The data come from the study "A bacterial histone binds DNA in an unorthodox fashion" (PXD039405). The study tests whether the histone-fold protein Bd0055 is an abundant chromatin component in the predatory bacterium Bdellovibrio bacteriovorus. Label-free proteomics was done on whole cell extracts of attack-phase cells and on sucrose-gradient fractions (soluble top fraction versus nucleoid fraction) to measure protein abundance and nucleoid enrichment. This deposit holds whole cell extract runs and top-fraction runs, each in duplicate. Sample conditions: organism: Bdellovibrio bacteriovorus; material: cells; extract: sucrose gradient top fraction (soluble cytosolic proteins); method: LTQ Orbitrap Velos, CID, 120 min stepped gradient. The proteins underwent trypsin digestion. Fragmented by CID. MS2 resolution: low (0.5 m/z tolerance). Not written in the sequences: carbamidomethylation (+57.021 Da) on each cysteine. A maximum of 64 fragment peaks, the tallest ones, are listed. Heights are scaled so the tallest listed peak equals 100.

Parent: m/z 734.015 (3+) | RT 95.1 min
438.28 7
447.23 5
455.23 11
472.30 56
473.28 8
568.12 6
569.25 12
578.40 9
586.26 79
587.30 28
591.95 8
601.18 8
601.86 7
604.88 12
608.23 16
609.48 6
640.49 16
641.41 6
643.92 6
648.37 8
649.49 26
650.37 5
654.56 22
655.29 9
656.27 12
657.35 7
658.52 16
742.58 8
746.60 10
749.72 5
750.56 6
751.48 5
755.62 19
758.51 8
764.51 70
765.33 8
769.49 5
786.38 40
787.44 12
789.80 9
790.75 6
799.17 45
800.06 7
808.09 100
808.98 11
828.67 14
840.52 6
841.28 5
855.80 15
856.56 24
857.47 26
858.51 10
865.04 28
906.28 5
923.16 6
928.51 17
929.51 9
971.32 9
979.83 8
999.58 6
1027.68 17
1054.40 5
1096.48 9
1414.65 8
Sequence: HDGQAVTTEDFAAAISNPNNK, 99%
PTMs: none | Chemical formula: C92H142N28O35 | Calculated mass: 2199.0192 Da | Share of listed intensity explained: 62% | Cleavages seen: 12 of 20 | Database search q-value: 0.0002 | Organism: Bdellovibrio bacteriovorus | Neutral mass: 2199.023 Da | Stretches of unproven order: H1-Q4, A5-V6, T8-D10, P18-N20
Peak assignments:
472.30	y(4)
586.26	y(5)
786.38	y(7)
857.47	y(8)
928.51	y(9)
999.58	y(10)
746.60	y(14)^2
438.28	b(4)
608.23	b(6)
1054.40	b(10)
601.18	b(11)^2
1414.65	b(14)
764.51	b(15)^2
808.09	b(16)^2
865.04	b(17)^2
1027.68	b(20)^2
455.23	y(4)-17
569.25	y(5)-17
655.29	y(6)-18
656.27	y(6)-17
840.52	y(8)-17
855.80	b(17)-18^2
473.28	y(4) isotope
587.30	y(5) isotope
787.44	y(7) isotope
858.51	y(8) isotope
929.51	y(9) isotope